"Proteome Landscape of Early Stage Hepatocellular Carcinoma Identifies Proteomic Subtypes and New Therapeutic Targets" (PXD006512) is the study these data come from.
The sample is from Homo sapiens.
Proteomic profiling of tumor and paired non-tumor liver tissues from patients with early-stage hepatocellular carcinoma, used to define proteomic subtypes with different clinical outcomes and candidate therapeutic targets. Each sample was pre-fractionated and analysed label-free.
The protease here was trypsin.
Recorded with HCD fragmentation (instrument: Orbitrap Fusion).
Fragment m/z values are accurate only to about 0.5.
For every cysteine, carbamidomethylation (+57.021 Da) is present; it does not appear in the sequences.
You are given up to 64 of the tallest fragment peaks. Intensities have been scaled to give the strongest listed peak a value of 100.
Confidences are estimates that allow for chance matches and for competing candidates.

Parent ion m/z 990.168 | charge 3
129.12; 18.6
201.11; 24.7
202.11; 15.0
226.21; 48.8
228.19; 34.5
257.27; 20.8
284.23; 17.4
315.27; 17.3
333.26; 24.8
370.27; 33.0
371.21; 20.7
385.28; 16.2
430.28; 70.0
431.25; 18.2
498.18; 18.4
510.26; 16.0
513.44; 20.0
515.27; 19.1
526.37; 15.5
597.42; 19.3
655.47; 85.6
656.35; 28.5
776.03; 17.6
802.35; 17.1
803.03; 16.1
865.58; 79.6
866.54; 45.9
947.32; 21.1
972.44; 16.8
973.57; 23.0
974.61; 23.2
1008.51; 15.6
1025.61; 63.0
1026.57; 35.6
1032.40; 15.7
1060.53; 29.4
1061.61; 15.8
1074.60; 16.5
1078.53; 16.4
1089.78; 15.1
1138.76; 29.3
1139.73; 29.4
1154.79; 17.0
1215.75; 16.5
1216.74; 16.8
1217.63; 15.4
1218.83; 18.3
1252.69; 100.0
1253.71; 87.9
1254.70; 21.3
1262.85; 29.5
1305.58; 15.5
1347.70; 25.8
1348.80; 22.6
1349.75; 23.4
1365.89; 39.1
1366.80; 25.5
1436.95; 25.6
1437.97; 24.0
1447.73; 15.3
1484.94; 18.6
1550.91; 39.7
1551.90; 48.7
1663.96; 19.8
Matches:
* LSGGMSEEDATLNLNAINLCPLPKPWK [99%]
Mods: only the fixed ones
Elemental formula: C130H210N34O41S2
Intensity explained: 63%
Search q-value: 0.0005
Source protein: Fructose-bisphosphate aldolase B (ALDOB, P05062)
Position in protein: 271-297
Protein's organism: Homo sapiens
Residues whose order the peaks leave open: L1-S2, M5-S6, A10-T11, L12-N13, P21-L22, P23-K24, W26-K27
Peak labels: 333.26 -> y_2, 430.28 -> y_3, 655.47 -> y_5, 865.58 -> y_7, 1025.61 -> y_8, 513.44 -> y_8 2+, 1138.76 -> y_9, 1252.69 -> y_10, 1365.89 -> y_11, 1436.95 -> y_12, 1550.91 -> y_13, 776.03 -> y_13 2+, 1663.96 -> y_14, 1032.40 -> y_18 2+, 1089.78 -> y_19 2+, 1218.83 -> y_21 2+, 201.11 -> b_2, 315.27 -> b_4, 1078.53 -> b_11, 1305.58 -> b_13, 802.35 -> b_16 2+, 972.44 -> b_19 2+, 129.12 -> y_1-H2O, 1008.51 -> y_8-NH3, 515.27 -> b_6-H2O, 1060.53 -> b_11-H2O, 431.25 -> y_3 isotope, 656.35 -> y_5 isotope, 866.54 -> y_7 isotope, 1026.57 -> y_8 isotope, 1061.61 -> b_11-H2O isotope, 1253.71 -> y_10 isotope, 1366.80 -> y_11 isotope, 1437.97 -> y_12 isotope